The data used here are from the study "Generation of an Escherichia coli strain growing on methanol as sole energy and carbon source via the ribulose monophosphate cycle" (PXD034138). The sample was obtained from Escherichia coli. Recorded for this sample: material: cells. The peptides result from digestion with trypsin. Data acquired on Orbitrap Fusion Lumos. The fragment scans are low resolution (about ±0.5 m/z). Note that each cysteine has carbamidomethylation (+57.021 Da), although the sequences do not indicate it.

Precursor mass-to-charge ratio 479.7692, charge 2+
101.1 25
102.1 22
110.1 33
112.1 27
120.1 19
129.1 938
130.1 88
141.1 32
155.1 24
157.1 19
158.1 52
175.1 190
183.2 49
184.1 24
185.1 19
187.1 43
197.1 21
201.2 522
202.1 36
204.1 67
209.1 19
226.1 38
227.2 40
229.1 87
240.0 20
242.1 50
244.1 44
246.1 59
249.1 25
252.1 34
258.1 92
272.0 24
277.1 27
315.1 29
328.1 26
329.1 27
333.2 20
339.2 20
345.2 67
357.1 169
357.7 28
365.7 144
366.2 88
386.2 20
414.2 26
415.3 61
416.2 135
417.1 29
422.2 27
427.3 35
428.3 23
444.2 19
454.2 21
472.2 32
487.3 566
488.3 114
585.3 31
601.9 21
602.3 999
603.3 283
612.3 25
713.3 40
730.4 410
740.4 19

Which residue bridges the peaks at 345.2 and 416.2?
Difference 71.0, in line with alanine (A) (residue mass 71.0).

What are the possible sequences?
#1 DLKDAAVAR (near certain, 99%)

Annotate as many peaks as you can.
y1-H2O: 157.1
y1-NH3: 158.1
y1: 175.1
a2: 201.2
b2: 229.1
y2: 246.1
a3: 329.1
b3-H2O: 339.2
y3: 345.2
b3: 357.1
y7++: 365.7
y4: 416.2
y4 iso1: 417.1
b4-H2O: 454.2
b4: 472.2
y5: 487.3
y5 iso1: 488.3
y6-NH3: 585.3
y6: 602.3
y6 iso1: 603.3
y7: 730.4

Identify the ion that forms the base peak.
That's y6 at m/z 602.3, in other words the last 6 residues (DAAVAR), charge 1+.